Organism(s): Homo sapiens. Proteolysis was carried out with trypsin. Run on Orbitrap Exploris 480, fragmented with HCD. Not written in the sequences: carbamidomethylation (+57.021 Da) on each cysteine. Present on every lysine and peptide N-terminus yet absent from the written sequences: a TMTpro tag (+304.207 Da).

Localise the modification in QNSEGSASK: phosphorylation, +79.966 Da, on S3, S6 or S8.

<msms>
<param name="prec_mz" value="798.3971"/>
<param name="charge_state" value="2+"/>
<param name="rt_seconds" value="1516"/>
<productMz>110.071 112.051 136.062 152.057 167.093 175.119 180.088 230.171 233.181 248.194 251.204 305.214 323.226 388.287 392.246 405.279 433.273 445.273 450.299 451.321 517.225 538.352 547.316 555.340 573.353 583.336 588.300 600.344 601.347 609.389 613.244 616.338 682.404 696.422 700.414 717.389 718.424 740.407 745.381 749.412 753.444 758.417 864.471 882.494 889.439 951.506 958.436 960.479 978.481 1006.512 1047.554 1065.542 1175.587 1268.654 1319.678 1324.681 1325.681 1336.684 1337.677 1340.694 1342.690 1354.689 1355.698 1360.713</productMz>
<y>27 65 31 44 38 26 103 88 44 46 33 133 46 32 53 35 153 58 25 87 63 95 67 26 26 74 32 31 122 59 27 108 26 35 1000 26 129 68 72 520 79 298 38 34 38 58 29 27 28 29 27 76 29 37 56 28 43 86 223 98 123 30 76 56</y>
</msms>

The ion evidence from y4 at 696.422, y5 at 753.444 and y6 at 882.494 matches a modified S3 and not a modification on S6. The assignment to S3 agrees with y2 at 538.352, y3 at 609.389 and y5 at 753.444, while the assignment to S8 does not. The modification is assigned to S3: QNS(+79.97)EGSASK.

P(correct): 99%
Fragment ions: 305.214 is intact tag, 405.279 is a1, 433.273 is b1, 451.321 is y1, 538.352 is y2, 547.316 is b2, 609.389 is y3, 616.338 is b3-H3PO4, 696.422 is y4, 745.381 is b4-H3PO4, 749.412 is precursor-H3PO4²⁺, 753.444 is y5, 864.471 is y6-H2O, 882.494 is y6, 889.439 is b6-H3PO4, 951.506 is y7-H3PO4, 960.479 is b7-H3PO4, 1065.542 is y8-H3PO4